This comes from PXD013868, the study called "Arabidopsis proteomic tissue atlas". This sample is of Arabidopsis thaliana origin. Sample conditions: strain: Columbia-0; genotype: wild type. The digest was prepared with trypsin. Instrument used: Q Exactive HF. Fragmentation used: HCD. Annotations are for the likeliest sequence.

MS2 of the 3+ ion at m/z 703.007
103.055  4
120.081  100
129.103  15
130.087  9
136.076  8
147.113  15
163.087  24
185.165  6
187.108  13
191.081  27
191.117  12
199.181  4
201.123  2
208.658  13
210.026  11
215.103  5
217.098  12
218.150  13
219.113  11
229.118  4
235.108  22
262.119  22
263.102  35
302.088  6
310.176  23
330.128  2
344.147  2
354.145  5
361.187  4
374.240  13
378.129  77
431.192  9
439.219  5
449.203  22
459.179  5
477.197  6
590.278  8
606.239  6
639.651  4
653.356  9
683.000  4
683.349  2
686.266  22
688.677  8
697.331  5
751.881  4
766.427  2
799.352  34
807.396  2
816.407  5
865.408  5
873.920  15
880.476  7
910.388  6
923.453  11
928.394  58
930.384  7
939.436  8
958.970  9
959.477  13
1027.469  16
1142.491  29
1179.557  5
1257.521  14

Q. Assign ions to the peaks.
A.
- 147.11: y1 +K
- 310.18: y2 +Y
- 439.22: y3 +E
- 653.36: y5 +TL
- 766.43: y6 +L
- 880.48: y7 +N
- 683.35: y11^2
- 751.88: y12^2 +H
- 816.41: y13^2 +E
- 873.92: y14^2 +D
- 923.45: y15^2 +V
- 958.97: y16^2 +A
- 639.65: y16^3
- 191.08: b1 +[Carbamyl]-F
- 262.12: b2 +A
- 361.19: b3 +V
- 129.10: y1-H2O
- 130.09: y1-NH3
- 807.40: y13-H2O^2
- 865.41: y14-NH3^2
- 163.09: a1
- 697.33: parent-NH3^3
- 344.15: internal VDE
- 120.08: immonium F
- 136.08: immonium Y
- 959.48: y16^2+i

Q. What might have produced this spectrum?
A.
* [Carbamyl]-FAVDEHNKNENLTLEYK (prob. 85%)
* something unlisted (prob. 15%)